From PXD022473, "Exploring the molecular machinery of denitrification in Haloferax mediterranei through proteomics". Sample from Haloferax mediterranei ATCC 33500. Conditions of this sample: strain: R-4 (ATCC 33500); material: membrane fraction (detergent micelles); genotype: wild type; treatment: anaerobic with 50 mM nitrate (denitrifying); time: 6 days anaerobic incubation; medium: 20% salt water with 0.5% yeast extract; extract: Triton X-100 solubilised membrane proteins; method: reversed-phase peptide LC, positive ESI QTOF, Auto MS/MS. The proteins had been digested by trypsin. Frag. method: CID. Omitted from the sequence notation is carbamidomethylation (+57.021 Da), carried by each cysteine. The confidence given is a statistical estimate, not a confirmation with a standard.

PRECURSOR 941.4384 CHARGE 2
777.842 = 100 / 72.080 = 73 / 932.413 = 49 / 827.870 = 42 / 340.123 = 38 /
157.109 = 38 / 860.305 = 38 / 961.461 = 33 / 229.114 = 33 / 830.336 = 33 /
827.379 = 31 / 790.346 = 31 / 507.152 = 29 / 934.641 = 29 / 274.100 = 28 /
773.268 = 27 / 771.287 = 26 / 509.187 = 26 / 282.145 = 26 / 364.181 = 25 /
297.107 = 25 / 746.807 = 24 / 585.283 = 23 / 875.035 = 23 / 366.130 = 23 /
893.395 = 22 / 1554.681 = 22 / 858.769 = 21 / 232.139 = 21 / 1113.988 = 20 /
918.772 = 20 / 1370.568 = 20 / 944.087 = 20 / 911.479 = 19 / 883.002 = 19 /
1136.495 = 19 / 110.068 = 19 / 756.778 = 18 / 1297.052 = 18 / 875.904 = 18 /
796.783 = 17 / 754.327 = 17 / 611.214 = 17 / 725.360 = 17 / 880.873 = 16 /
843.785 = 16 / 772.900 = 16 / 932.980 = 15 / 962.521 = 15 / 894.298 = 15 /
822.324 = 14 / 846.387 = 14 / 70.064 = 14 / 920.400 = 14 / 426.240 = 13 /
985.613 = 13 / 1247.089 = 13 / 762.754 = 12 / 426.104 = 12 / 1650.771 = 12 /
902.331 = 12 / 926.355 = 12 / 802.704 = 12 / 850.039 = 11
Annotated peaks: imm P 70.064, imm V 72.080, y1-H2O 157.109, b2 229.114, y2 232.139, internal SGE 274.100, internal SDY 366.130, y15++ 777.842, b7 790.346, y16++ 827.379, y17-H2O++ 875.904, parent-H2O++ 932.413, y10 961.461, b11 1136.495, y13 1370.568, y15 1554.681
Best hit: IDVPSDYMGSASGEIQGR
ID confidence: 90%
Could also be: nothing close
Chemical formula: C78H124N22O30S | Monoisotopic mass: 1880.8574 Da | Precursor mass error: +2.6 ppm | Intensity explained: 37% | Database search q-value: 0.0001 | From protein: Elongation factor 2 (tef2, I3R1H0) | Residues: 629-646 | Protein's organism: Haloferax mediterranei | Precursor neutral mass: 1880.862 Da | Residues whose order the peaks leave open: I1-D2, P4-S5, D6-Y7, G9-A11, S12-Q16, G17-R18